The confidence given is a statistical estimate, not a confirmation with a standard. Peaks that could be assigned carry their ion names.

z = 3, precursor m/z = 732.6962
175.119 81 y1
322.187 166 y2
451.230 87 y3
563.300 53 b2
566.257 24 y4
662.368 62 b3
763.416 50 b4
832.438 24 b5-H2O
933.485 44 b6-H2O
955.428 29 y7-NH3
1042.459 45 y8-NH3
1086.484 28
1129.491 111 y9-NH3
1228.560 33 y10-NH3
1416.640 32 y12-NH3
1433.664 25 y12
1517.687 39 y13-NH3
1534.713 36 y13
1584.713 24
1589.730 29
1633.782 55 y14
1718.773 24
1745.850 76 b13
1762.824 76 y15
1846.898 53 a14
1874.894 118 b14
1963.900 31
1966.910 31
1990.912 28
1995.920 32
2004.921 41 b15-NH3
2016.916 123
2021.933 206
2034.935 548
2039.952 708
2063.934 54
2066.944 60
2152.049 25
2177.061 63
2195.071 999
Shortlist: {"(tmtpro)-EEVTSTVSSSYRN(deam)EFR": "secure, 99%"}
Error: +0.0 ppm; Bond coverage: 8 of 15; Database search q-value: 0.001; Protein match: Microtubule-associated protein 6 (Map6, Q63560); Location: 466-481; Organism: Rattus norvegicus; Neutral mass: 2195.067 Da; Residues the ladder does not order: S5-R12

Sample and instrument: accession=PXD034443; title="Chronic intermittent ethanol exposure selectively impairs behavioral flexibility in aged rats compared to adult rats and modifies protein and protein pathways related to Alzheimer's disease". Species: Rattus norvegicus. Experimental condition: material: hippocampus; time: young adult (8 weeks old at start); tmt mix: ethanol gavage and water gavage rats; fraction: 12. The protease used was trypsin. The measurements were made on Q Exactive HF.